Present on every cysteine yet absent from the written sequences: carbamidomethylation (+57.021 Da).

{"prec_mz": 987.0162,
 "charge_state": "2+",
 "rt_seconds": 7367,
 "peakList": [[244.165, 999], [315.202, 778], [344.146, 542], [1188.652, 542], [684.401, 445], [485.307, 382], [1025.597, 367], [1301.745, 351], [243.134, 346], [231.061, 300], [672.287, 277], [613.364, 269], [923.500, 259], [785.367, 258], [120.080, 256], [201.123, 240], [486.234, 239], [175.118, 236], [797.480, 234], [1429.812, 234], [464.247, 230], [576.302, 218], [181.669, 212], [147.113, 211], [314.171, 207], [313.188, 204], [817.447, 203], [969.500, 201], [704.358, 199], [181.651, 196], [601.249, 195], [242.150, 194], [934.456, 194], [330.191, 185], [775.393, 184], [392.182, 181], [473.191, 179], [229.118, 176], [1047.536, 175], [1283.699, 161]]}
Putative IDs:
1. DDLEAGALYDLLAQAVAPK: 0.99
Chemical formula: C88H141N21O30
Calculated mass: 1972.0153 Da
Mass error: +1.3 ppm
Bond coverage: 15 of 18
From protein: Glycogen phosphorylase (glgP, P9WMW1)
Protein positions: 659-677
Measured neutral mass: 1972.018 Da
Fragment matches: {"y1+": 147.113, "internal DL-CO": 201.123, "internal DL": 229.118, "b2+": 231.061, "internal GAL": 242.150, "internal LE": 243.134, "y2+": 244.165, "internal LAQ": 313.188, "internal LEA": 314.171, "y3+": 315.202, "b3+": 344.146, "internal LYD": 392.182, "b4+": 473.191, "y5+": 485.307, "b6+": 601.249, "y6+": 613.364, "b7+": 672.287, "y7+": 684.401, "b8+": 785.367, "y8+": 797.480, "y10+": 1025.597, "y11+": 1188.652, "y12+": 1301.745, "y14+": 1429.812}

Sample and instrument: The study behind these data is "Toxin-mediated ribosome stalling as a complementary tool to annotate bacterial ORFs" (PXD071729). The origin of the sample is Mycobacterium tuberculosis H37Rv. Proteins were cut into peptides with trypsin. Acquisition instrument: Orbitrap Eclipse.